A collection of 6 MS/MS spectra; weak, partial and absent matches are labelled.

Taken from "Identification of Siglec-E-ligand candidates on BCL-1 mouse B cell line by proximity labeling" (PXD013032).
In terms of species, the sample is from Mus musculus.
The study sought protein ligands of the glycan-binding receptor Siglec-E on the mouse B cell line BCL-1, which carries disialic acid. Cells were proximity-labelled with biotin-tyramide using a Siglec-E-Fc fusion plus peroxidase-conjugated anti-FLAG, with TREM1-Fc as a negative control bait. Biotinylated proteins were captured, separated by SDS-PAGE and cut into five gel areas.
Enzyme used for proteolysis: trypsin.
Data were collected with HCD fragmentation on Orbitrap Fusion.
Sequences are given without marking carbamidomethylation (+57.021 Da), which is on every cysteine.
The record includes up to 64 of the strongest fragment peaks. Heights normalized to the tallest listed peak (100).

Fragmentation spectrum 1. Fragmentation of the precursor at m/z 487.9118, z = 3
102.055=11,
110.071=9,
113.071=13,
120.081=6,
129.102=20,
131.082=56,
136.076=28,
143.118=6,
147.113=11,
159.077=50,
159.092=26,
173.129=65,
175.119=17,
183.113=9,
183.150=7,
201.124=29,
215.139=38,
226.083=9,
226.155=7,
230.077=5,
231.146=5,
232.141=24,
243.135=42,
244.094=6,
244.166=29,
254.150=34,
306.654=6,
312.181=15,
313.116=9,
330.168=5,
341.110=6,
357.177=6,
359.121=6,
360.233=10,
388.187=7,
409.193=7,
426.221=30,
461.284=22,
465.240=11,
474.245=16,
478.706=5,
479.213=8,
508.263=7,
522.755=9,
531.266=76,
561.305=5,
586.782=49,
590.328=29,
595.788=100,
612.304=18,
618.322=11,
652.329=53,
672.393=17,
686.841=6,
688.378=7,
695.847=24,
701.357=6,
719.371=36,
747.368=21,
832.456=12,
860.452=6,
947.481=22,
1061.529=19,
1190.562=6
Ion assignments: 175.12 (y1 +R), 232.14 (y2 +G), 360.23 (y3 +K), 461.28 (y4 +T), 231.15 (y4++), 590.33 (y5 +E), 719.37 (y6 +E), 832.46 (y7 +L), 947.48 (y8 +N[Deamidated]), 474.25 (y8++), 1061.53 (y9 +N), 531.27 (y9++), 1190.56 (y10 +E), 595.79 (y10++), 652.33 (y11++ +L), 695.85 (y12++ +S), 159.08 (b2 +AS), 701.36 (y6-H2O), 465.24 (y8-H2O++), 522.76 (y9-NH3++), 586.78 (y10-H2O++), 686.84 (y12-H2O++), 254.15 (b3-H2O), 131.08 (a2), 244.17 (a3), 173.13 (internal SL-CO), 183.11 (internal SL-H2O), 201.12 (internal SL), 215.14 (internal LE-CO), 226.08 (internal EN-H2O), 230.08 (internal NN[Deamidated]), 243.14 (internal LE), 244.09 (internal EN), 330.17 (internal SLE), 341.11 (internal ENN[Deamidated]-H2O), 357.18 (internal LEN), 359.12 (internal ENN[Deamidated]), 102.06 (E immonium)
Proposed sequence: ASLENN[Deamidated]LEETKGR (98%)
Calculated mass: 1460.7107 Da

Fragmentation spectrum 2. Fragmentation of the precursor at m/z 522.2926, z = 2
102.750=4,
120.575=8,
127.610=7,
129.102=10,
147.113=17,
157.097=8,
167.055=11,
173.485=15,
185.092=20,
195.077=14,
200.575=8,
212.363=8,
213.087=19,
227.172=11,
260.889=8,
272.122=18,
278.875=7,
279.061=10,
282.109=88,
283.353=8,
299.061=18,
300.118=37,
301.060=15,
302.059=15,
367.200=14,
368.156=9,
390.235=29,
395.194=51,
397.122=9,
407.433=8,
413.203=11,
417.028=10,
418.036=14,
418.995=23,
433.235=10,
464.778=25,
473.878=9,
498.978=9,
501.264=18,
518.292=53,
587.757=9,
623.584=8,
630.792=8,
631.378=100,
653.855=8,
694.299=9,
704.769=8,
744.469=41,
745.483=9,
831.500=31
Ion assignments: 147.11 (y1 +K), 390.24 (y4 +SGV), 518.29 (y5 +Q), 631.38 (y6 +L), 744.47 (y7 +L), 831.50 (y8 +S), 464.78 (y9++ +P), 213.09 (b2 +[Formyl]-SP), 300.12 (b3 +S), 413.20 (b4 +L), 129.10 (y1-H2O), 501.26 (y5-NH3), 195.08 (b2-H2O), 282.11 (b3-H2O), 395.19 (b4-H2O), 185.09 (a2), 272.12 (a3), 157.10 (internal GV)
Proposed sequence: [Formyl]-SPSLLQSGVK (85%)
Calculated mass: 1042.5659 Da

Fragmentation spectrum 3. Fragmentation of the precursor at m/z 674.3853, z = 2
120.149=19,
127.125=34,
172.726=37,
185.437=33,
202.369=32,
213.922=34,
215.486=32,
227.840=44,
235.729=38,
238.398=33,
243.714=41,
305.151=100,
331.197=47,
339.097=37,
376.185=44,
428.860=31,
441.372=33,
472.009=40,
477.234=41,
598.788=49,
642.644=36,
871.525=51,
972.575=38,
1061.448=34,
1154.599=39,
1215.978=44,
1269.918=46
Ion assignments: 331.20 (y3 +SPK), 871.53 (y8), 972.58 (y9 +T), 305.15 (b2 +[Formyl]-YL), 376.19 (b3 +A), 477.23 (b4 +T)
Proposed sequence: [Formyl]-YLATSQVLLSPK (40%)

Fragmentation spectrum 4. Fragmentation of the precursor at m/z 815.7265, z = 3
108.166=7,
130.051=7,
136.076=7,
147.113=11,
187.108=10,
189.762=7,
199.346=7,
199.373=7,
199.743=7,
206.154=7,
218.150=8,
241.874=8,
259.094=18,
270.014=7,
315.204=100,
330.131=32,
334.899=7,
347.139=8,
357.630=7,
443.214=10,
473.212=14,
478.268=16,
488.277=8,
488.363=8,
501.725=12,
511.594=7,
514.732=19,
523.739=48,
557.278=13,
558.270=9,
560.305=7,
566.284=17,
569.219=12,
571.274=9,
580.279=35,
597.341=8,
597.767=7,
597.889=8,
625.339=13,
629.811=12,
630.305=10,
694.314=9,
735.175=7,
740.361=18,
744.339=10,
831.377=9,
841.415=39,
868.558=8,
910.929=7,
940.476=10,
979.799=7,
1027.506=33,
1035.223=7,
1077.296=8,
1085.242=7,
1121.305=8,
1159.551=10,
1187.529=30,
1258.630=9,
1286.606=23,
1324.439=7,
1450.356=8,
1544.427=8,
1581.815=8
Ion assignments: 147.11 (y1 +K), 218.15 (y2 +A), 315.20 (y3 +P), 478.27 (y4 +Y), 625.34 (y5 +F), 740.36 (y6 +D), 841.42 (y7 +T), 940.48 (y8 +V), 1027.51 (y9 +S), 1187.53 (y10 +C), 1286.61 (y11 +V), 130.05 (b1 +[Formyl]-T), 259.09 (b2 +E), 330.13 (b3 +A), 443.21 (b4 +L), 694.31 (b6 +NH), 831.38 (b7 +H), 473.21 (b8++ +N), 523.74 (b9++ +T), 1159.55 (b10 +L), 580.28 (b10++), 1258.63 (b11 +V), 629.81 (b11++), 910.93 (b16++), 514.73 (b9-H2O++), 571.27 (b10-H2O++), 744.34 (b13-H2O++), 187.11 (internal SV), 347.14 (internal VCS), 136.08 (Y immonium)
Proposed sequence: [Formyl]-TEALNHHNTLVCSVTDFYPAK (55%) / T[Formyl]EALNHHNTLVCSVTDFYPAK (35%)
The doubt is over which residue is modified.

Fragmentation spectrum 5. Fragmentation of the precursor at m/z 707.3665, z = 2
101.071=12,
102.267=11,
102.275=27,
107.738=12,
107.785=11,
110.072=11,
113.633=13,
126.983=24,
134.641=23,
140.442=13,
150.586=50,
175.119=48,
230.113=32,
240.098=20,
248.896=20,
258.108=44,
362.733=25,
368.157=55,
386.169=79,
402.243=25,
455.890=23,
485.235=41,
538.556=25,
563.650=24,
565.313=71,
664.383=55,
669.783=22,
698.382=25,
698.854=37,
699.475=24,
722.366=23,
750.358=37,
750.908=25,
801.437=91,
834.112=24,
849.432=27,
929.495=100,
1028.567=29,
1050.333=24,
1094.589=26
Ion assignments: 175.12 (y1 +R), 402.24 (y3 +QV), 565.31 (y4 +Y), 664.38 (y5 +V), 801.44 (y6 +H), 929.50 (y7 +Q), 1028.57 (y8 +V), 258.11 (b2 +[Formyl]-TQ), 386.17 (b3 +Q), 485.24 (b4 +V), 750.36 (b6 +QH), 849.43 (b7 +V), 240.10 (b2-H2O), 368.16 (b3-H2O), 230.11 (a2), 698.85 (precursor-NH3++), 101.07 (Q immonium), 110.07 (H immonium)
Proposed sequence: [Formyl]-TQQVQHVYQVR (85%)
Calculated mass: 1412.7161 Da

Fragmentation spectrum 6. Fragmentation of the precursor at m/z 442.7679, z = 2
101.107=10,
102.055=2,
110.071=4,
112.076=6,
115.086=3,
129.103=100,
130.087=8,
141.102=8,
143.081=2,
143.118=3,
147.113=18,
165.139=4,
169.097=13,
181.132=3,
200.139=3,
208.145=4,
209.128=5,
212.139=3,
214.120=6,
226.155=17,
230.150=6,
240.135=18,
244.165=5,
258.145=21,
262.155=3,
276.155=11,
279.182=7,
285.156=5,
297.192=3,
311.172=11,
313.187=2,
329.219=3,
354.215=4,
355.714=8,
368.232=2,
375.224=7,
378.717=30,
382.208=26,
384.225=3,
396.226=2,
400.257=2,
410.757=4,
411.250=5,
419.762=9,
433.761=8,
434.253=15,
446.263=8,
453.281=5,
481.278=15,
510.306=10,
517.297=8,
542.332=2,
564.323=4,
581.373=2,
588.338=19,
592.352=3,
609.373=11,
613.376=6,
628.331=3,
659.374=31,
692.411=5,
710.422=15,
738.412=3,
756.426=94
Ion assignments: 147.11 (y1 +K), 276.16 (y2 +T[Formyl]), 375.22 (y3 +V), 446.26 (y4 +A), 517.30 (y5 +A), 588.34 (y6 +A), 659.37 (y7 +A), 756.43 (y8 +P), 378.72 (y8++), 226.16 (b2 +KP), 297.19 (b3 +A), 368.23 (b4 +A), 510.31 (b6 +AA), 609.37 (b7 +V), 738.41 (b8 +T[Formyl]), 129.10 (y1-H2O), 130.09 (y1-NH3), 258.15 (y2-H2O), 208.15 (b2-H2O), 209.13 (b2-NH3), 279.18 (b3-H2O), 592.35 (b7-NH3), 101.11 (a1), 710.42 (a8), 433.76 (precursor-H2O++), 434.25 (precursor-NH3++), 115.09 (internal AA-CO), 141.10 (internal PA-CO), 143.08 (internal AA), 169.10 (internal PA), 214.12 (internal AAA), 240.14 (internal PAA), 285.16 (internal AAAA), 311.17 (internal PAAA), 313.19 (internal AAAV), 382.21 (internal PAAAA), 481.28 (internal PAAAAV)
Proposed sequence: KPAAAAVT[Formyl]K (90%)
Calculated mass: 883.5127 Da